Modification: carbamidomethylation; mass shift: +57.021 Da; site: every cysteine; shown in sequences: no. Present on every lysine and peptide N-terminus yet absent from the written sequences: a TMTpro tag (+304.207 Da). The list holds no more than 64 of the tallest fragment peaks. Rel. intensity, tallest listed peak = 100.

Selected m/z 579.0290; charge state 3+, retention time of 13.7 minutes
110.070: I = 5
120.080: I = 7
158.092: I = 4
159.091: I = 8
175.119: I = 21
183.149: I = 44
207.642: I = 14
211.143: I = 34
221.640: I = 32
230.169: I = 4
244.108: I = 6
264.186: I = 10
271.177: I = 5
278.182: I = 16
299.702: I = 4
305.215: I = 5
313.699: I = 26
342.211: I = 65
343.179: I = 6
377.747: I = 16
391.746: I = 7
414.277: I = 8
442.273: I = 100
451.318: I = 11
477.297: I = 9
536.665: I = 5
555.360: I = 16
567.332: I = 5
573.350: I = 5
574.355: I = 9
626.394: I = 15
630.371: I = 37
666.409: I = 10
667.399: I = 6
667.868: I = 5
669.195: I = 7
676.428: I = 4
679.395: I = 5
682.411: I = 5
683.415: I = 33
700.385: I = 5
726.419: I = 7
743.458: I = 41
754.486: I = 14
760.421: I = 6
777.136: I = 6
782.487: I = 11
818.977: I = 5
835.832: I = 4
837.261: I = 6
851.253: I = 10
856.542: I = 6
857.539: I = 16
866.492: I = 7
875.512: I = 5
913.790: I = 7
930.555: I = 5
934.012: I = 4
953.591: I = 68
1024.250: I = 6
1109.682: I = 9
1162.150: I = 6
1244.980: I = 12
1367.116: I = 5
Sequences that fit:
- HLAGVPLIGWVLR (prob. 0.99)
Elemental formula: C77[13C]7H136N20[15N]2O17
Theoretical neutral mass: 1734.0629 Da
Precursor mass error: +1.3 ppm
Intensity explained: 73%
Cleavages seen: 10 of 12
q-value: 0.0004
Source protein: N-acylneuraminate cytidylyltransferase (CMAS, Q8NFW8)
Location: 65-77
Measured neutral mass: 1734.065 Da
Order not shown by the fragments: W10-L12
Explained peaks: H immonium = 110.070; y1-NH3 = 158.092; W immonium = 159.091; y1 = 175.119; int PL-CO = 183.149; int PL = 211.143; b1 2+ = 221.640; int GW = 244.108; y2-NH3 = 271.177; b2 2+ = 278.182; cleaved tag = 305.215; b3 2+ = 313.699; b4 2+ = 342.211; int GWV = 343.179; b5 2+ = 391.746; a1 = 414.277; b1 = 442.273; y8 2+ = 477.297; b2 = 555.360; int PLIGW = 567.332; y4 = 573.350; b3 = 626.394; y5 = 630.371; b4 = 683.415; y6 = 743.458; a5 = 754.486; b5 = 782.487; y7 = 856.542; y8 = 953.591; y10 = 1109.682

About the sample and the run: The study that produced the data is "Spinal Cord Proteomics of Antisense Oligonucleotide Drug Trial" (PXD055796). In terms of species, the sample is from Homo sapiens. Sample conditions: run type: fraction series; material: spinal cord tissue; extract: high-pH reversed-phase peptide fraction; fraction: 58. Peptides were produced with trypsin as the protease. Mass spectrometer: Orbitrap Astral. Fragmentation method: HCD.